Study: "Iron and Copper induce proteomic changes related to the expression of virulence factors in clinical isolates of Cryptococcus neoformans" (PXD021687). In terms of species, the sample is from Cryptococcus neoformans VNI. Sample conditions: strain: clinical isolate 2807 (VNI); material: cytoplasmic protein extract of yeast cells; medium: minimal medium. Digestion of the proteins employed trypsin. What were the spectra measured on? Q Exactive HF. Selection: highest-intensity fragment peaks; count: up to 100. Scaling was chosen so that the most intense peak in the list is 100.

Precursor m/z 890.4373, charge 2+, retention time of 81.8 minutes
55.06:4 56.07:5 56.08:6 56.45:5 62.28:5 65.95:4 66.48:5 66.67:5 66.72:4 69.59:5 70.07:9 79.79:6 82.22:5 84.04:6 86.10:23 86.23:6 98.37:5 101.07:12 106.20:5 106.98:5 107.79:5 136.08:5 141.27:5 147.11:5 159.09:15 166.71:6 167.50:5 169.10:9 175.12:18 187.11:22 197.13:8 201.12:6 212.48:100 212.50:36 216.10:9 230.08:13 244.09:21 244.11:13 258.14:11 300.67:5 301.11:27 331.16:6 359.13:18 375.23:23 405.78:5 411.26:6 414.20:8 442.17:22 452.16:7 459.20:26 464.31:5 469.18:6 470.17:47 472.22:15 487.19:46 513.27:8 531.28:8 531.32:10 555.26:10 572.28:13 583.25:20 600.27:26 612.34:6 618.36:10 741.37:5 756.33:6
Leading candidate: QDGWISSPYQSGVTVR - firm
Elemental formula: C78H118N22O26; Theoretical neutral mass: 1778.8588 Da; Precursor mass error: +0.7 ppm; Explained intensity: 50%; Cleavages seen: 8 of 15; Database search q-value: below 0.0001; Taxon: Cryptococcus neoformans; Neutral mass: 1778.860 Da
Peak labels: 70.07 = Imm-P, 84.04 = Imm-Q-NH3, 86.10 = Imm-L/I, 101.07 = a1, 136.08 = Imm-Y, 159.09 = Imm-W, 175.12 = y1, 216.10 = a2, 244.09 = b2, 258.14 = internal GVT, 301.11 = b3, 359.13 = internal DGW, 375.23 = y3, 459.20 = a4, 469.18 = b4-H2O, 470.17 = b4-NH3, 472.22 = internal DGWI, 487.19 = b4, 531.32 = y5, 572.28 = a5, 583.25 = b5-NH3, 600.27 = b5, 618.36 = y6, 756.33 = b7-H2O